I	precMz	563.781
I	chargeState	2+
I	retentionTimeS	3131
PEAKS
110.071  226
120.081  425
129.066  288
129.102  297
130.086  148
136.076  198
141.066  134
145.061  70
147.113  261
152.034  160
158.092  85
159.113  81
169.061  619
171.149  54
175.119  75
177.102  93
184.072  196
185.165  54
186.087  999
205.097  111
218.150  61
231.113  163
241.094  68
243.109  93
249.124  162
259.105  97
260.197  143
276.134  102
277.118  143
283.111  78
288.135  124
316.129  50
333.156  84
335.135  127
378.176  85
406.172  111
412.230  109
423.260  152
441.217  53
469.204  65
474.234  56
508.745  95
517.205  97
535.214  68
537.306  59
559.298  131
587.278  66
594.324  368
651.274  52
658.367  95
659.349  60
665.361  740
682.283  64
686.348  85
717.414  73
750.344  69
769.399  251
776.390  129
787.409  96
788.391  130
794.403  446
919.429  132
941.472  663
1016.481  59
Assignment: GQFEAGNYLK
Confidence in the match: high
Also possible: none
Mods: none
Theoretical neutral mass: 1125.5455 Da
Explained intensity: 64%
Cleavages seen: 8 of 9
Source protein: Hydrogenase small subunit (GQ588_03005, A0A857DG49)
Taxon: Dehalobacter restrictus
Order not shown by the fragments: G1-Q2
Fragment matches:
120.081 → Imm-F
129.066 → AG internal
129.102 → y1-H2O
130.086 → y1-NH3
136.076 → Imm-Y
147.113 → y1
158.092 → a2
169.061 → b2-NH3
186.087 → b2
243.109 → AGN internal
249.124 → FE-CO internal
260.197 → y2
276.134 → QF internal
277.118 → FE internal
316.129 → b3-NH3
333.156 → b3
335.135 → GNY internal
406.172 → AGNY internal
423.260 → y3
537.306 → y4
594.324 → y5
665.361 → y6
776.390 → y7-H2O
794.403 → y7
941.472 → y8

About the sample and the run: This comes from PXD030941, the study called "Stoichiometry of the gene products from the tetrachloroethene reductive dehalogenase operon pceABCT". Origin (species): Dehalobacter restrictus. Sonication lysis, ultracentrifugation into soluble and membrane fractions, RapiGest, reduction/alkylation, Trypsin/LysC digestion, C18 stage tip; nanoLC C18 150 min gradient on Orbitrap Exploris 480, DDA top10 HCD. The digesting enzyme was trypsin. The instrument in this experiment was Orbitrap Exploris 480; ions were fragmented by HCD.